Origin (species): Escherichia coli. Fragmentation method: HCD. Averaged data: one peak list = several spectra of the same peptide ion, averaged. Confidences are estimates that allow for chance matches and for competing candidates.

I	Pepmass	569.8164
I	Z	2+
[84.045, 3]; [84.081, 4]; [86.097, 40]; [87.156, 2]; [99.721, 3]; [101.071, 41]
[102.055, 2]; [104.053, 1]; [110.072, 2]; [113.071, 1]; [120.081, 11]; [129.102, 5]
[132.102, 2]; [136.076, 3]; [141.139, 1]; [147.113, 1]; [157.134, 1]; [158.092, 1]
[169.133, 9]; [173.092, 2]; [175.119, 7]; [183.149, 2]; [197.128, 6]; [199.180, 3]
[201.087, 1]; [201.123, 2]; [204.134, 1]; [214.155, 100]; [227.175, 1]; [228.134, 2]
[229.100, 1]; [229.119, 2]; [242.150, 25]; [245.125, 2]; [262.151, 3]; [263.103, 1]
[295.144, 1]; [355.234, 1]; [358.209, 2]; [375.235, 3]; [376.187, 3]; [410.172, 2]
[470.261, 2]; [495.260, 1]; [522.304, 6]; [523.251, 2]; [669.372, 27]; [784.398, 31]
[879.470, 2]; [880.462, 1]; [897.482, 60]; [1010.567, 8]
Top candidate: (cam)-ALLDFFLSR (very high)
Calculated mass: 1137.6182 Da
Explained intensity: 87%
Species: Escherichia coli
Explained peaks: imm L/I at 86.097 | a1 at 101.071 | imm F at 120.081 | y1-NH3 at 158.092 | y1 at 175.119 | int(LL-CO) at 199.180 | int(LS) at 201.123 | a2 at 214.155 | int(LL) at 227.175 | int(LD) at 229.119 | b2 at 242.150 | y2-NH3 at 245.125 | y2 at 262.151 | int(DF) at 263.103 | int(FF) at 295.144 | b3 at 355.234 | y3-NH3 at 358.209 | y3 at 375.235 | int(LDF) at 376.187 | int(DFF) at 410.172 | b4 at 470.261 | int(FFLS) at 495.260 | y4 at 522.304 | int(LDFF) at 523.251 | y5 at 669.372 | y6 at 784.398 | y7-H2O at 879.470 | y7-NH3 at 880.462 | y7 at 897.482 | y8 at 1010.567